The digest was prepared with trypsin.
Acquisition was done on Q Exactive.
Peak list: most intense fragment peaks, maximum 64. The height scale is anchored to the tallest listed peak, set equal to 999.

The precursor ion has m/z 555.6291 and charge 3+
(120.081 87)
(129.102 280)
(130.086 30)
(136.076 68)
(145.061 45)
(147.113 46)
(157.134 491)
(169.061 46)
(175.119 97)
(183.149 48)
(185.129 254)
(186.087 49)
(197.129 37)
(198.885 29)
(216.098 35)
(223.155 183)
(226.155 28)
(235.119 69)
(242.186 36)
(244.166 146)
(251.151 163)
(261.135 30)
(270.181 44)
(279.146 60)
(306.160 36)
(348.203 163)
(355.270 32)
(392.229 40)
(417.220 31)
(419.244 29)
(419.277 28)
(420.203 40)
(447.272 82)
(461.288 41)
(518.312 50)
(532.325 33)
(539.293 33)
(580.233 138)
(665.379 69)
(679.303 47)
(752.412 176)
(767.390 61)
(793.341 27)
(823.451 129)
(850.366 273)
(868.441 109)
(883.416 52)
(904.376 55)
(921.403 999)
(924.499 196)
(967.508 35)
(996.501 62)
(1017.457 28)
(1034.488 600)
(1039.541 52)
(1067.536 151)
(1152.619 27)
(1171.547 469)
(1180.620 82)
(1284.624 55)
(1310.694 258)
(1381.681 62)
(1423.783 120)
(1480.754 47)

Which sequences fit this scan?
AIVPIHIAGNVC(cam)NMR [firm]

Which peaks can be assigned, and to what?
y1 175.119, y2 306.160, y3 420.203, y4 580.233, y5 679.303, y6 793.341, y7 850.366, y8 921.403, y9 1034.488, y10 1171.547, y11 1284.624, y12 1381.681, y13 1480.754, b2 185.129, y8-NH3 904.376, y9-NH3 1017.457, a2 157.134, internal-VP 197.129, internal-IH-CO 223.155, internal-IH 251.151, internal-PIH 348.203, internal-VPIH 447.272, internal-PIHI 461.288, internal-PIHIA 532.325
Likely co-fragmented peptide: GQTASFVLMR, charge 2, m/z 555.29; its peaks: b2 186.087, y3 419.244, y4 518.312, y5 665.379, y6 752.412, y7 823.451, y8 924.499